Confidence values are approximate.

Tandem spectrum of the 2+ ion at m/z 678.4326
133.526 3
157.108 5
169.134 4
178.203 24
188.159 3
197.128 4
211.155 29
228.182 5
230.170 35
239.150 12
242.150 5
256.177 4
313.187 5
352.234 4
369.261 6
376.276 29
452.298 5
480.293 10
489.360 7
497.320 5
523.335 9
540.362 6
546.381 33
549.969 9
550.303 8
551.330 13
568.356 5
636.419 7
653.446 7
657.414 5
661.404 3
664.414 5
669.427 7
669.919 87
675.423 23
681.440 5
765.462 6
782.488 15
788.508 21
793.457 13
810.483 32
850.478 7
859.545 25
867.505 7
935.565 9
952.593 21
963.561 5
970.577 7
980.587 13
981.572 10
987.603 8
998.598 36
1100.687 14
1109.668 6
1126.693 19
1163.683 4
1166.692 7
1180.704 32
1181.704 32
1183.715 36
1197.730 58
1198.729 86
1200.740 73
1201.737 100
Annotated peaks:
376.276,y(1)
489.360,y(2)
546.381,y(3)
675.423,y(4)
788.508,y(5)
859.545,y(6)
987.603,y(7)
1100.687,y(8)
256.177,b(2)
369.261,b(3)
497.320,b(4)
568.356,b(5)
681.440,b(6)
810.483,b(7)
867.505,b(8)
980.587,b(9)
657.414,y(4)-H2O
970.577,y(7)-NH3
239.150,b(2)-NH3
352.234,b(3)-NH3
480.293,b(4)-NH3
551.330,b(5)-NH3
664.414,b(6)-NH3
793.457,b(7)-NH3
850.478,b(8)-NH3
963.561,b(9)-NH3
228.182,a(2)
540.362,a(5)
653.446,a(6)
782.488,a(7)
952.593,a(9)
669.427,parent-H2O++
669.919,parent-NH3++
313.187,int LQA
230.170,tag ion
Candidate: RVLQALEGLK[+229.1629]
Match confidence: 0.99
Modified residues: a TMT 6/10/11-plex tag on K10
Molecular formula: C58[13C]4H111N16[15N]O16
Calculated monoisotopic mass: 1354.8499 Da
Error: +0.5 ppm
Bond coverage: 8 of 9
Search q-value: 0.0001
Residues whose order the peaks leave open: R1-V2

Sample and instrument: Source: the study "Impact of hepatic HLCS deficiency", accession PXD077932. Species: Mus musculus. Sample details: run type: fraction series; material: liver; genotype: Hlcs floxed; time: 24 h fasted; tmt mix: eGFP-injected control and iCre-injected Hlcs liver knockout; fraction: 5. Enzymatic digestion was performed using trypsin. The mass spectrometer used was Orbitrap Fusion Lumos, with HCD as the fragmentation method.